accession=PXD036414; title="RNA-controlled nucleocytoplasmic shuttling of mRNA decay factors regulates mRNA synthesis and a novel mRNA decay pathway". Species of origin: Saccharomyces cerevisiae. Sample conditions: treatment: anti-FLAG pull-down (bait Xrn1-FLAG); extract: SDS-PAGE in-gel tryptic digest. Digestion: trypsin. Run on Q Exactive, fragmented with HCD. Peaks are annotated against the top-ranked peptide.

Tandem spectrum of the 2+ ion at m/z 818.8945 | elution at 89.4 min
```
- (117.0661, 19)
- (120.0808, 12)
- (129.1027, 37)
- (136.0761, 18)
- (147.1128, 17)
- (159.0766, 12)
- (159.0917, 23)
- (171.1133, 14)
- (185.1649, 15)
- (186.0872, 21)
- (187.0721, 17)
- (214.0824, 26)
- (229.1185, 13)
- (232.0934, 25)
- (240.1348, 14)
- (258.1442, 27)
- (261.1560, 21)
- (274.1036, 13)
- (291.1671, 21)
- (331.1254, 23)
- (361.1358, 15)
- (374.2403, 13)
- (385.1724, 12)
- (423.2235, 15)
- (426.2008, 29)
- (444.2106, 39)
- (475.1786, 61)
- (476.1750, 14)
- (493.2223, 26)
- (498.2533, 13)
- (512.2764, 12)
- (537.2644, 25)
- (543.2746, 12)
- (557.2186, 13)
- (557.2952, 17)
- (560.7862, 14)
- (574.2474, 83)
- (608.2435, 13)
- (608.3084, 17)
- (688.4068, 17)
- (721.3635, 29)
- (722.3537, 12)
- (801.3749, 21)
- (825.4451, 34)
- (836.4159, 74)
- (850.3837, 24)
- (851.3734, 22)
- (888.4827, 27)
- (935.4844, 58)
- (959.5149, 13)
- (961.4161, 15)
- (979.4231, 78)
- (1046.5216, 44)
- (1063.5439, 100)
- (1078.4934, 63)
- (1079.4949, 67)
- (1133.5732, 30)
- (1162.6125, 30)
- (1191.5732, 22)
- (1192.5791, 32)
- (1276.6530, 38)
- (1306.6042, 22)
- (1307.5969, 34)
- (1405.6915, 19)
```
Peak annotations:
147.1128	y1+
423.2235	y3+
537.2644	y4+
608.3084	y5+
836.4159	y7+
935.4844	y8+
1063.5439	y9+
1162.6125	y10+
1276.6530	y11+
1405.6915	y12+
232.0934	b2+
361.1358	b3+
475.1786	b4+
574.2474	b5+
801.3749	b7+
129.1027	y1-H2O+
258.1442	y2-H2O+
1046.5216	y9-NH3+
214.0824	b2-H2O+
557.2186	b5-NH3+
117.0661	a1+
186.0872	internal AN
229.1185	internal DL
331.1254	internal SEN
120.0808	F immonium
Proposed peptide: (+57.02)-SSENVQVDLANFEK
Confidence: 65%
Other possibilities: other 35%
Observed mass: 1635.774 Da